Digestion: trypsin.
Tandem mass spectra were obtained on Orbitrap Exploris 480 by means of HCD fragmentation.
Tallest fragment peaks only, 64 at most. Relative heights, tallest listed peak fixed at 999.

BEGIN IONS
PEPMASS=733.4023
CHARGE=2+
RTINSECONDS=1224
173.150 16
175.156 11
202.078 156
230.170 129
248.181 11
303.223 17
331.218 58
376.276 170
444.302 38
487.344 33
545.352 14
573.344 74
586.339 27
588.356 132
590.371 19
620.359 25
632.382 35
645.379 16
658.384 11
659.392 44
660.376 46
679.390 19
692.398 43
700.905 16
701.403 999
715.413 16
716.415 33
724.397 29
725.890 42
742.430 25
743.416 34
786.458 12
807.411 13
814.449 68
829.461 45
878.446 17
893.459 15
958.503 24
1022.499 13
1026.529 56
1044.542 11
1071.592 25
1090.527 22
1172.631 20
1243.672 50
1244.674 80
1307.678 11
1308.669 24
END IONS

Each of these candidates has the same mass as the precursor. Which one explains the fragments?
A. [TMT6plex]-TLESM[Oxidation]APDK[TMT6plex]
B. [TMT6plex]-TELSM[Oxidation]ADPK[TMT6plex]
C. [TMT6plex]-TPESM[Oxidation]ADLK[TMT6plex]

Chosen: A ([TMT6plex]-TLESM[Oxidation]APDK[TMT6plex]).

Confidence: near certain
Fragment ions: 230.170 = intact tag, 303.223 = a1, 331.218 = b1, 376.276 = y1, 444.302 = b2, 545.352 = a3, 573.344 = b3, 588.356 = y3, 632.382 = a4, 659.392 = y4, 660.376 = b4, 701.403 = prec-CH4SO²⁺, 724.397 = prec-H2O²⁺, 742.430 = y5-CH4SO, 743.416 = b5-CH4SO, 807.411 = b5, 814.449 = b6-CH4SO, 829.461 = y6-CH4SO, 878.446 = b6, 893.459 = y6, 958.503 = y7-CH4SO, 1022.499 = y7, 1026.529 = b8-CH4SO, 1071.592 = y8-CH4SO, 1090.527 = b8